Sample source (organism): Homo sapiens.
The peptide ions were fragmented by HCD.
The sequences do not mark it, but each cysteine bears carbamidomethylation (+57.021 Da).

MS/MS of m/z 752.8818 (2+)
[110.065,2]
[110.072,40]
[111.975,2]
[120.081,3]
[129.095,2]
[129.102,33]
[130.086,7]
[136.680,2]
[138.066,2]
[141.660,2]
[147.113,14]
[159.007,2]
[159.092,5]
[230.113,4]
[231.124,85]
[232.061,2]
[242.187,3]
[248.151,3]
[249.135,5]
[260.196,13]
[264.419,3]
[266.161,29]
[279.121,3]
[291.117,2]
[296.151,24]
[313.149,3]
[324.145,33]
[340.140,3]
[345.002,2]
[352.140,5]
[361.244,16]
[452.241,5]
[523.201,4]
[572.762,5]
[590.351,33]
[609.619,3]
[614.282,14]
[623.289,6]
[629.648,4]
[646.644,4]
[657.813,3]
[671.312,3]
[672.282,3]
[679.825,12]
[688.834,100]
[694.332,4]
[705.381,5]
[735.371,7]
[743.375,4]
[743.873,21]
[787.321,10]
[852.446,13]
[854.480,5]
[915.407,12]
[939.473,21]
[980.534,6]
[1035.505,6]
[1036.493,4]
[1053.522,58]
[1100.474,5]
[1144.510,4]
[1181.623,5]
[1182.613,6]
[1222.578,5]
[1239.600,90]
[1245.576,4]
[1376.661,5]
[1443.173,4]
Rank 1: KHWNSFDTQTLK 0.99
Molecular formula: C68H101N19O20; Protein's organism: Homo sapiens; Order not shown by the fragments: T8-Q9
Peak identities: {"147.113": "y1", "260.196": "y2", "361.244": "y3", "590.351": "y5", "705.381": "y6", "852.446": "y7", "939.473": "y8", "1053.522": "y9", "1239.600": "y10", "1376.661": "y11", "688.834": "y11^2", "266.161": "b2", "452.241": "b3", "915.407": "b7", "1144.510": "b9", "572.762": "b9^2", "1245.576": "b10", "623.289": "b10^2", "679.825": "b11^2", "129.102": "y1-18", "130.086": "y1-17", "242.187": "y2-18", "1035.505": "y9-18", "1036.493": "y9-17", "1222.578": "y10-17", "248.151": "b2-18", "249.135": "b2-17", "614.282": "b10-18^2", "671.312": "b11-17^2", "743.873": "parent-18^2", "230.113": "int. TQ", "296.151": "int. HW-28", "324.145": "int. HW", "110.072": "immonium H", "120.081": "immonium F", "159.092": "immonium W"}